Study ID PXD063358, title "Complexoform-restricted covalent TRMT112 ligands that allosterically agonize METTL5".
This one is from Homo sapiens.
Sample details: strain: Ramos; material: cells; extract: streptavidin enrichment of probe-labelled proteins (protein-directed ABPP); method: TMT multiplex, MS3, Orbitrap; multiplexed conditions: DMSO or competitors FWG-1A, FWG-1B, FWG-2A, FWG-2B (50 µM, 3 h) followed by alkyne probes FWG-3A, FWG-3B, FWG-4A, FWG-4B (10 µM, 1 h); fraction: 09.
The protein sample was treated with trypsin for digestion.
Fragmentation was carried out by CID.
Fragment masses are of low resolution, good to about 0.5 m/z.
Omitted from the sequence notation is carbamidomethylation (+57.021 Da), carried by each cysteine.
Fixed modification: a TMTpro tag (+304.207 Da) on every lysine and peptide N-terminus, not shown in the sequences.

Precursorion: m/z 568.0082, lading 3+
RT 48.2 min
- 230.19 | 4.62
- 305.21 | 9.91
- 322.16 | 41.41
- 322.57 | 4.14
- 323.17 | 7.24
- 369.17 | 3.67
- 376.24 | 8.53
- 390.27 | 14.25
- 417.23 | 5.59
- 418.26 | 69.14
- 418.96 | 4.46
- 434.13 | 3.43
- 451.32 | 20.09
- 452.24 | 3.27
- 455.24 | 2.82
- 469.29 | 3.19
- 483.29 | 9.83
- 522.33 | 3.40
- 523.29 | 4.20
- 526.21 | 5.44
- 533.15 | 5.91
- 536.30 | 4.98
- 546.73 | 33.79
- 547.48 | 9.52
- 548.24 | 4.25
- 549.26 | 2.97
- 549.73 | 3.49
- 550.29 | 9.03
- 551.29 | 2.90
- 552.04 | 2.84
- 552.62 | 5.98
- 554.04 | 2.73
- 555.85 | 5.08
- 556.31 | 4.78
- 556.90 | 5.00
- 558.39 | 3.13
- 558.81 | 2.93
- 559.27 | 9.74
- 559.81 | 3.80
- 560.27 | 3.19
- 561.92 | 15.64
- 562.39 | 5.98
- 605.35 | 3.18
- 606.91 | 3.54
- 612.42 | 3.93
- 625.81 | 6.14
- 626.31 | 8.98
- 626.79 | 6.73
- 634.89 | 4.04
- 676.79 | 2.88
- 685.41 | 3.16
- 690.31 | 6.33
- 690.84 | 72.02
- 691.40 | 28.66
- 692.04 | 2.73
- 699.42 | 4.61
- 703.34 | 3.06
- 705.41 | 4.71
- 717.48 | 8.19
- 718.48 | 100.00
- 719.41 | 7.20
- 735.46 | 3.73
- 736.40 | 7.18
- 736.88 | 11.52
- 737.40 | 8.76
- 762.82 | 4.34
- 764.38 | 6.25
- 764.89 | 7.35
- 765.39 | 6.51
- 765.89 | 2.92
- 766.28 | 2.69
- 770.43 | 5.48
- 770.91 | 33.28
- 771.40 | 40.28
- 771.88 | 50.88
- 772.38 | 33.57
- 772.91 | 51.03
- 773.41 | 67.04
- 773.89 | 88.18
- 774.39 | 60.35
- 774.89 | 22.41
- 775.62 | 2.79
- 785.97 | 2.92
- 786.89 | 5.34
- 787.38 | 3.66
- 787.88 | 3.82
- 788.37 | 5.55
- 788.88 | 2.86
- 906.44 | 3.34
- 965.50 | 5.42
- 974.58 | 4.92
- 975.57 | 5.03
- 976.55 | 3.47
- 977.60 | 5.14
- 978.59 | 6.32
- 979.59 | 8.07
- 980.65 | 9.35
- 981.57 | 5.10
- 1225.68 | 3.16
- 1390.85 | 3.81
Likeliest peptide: KSLNSIEFR
Estimated probability: 0.90
Close rivals: none close
Modified residues: only the fixed ones
Monoisotopic mass: 1701.0070 Da
Bonds covered: 4 of 8
Protein: DNA-dependent protein kinase catalytic subunit (PRKDC, P78527)
Location: 71-79
Observed mass: 1701.003 Da
Fragment assignments: y(2) = 322.16; y(3) = 451.32; y(6) = 765.39; y(8) = 965.50; y(8)++ = 483.29; b(1) = 737.40; b(6)++ = 626.31; b(7)++ = 690.84; y(2)-NH3 = 305.21; y(3) 13C = 452.24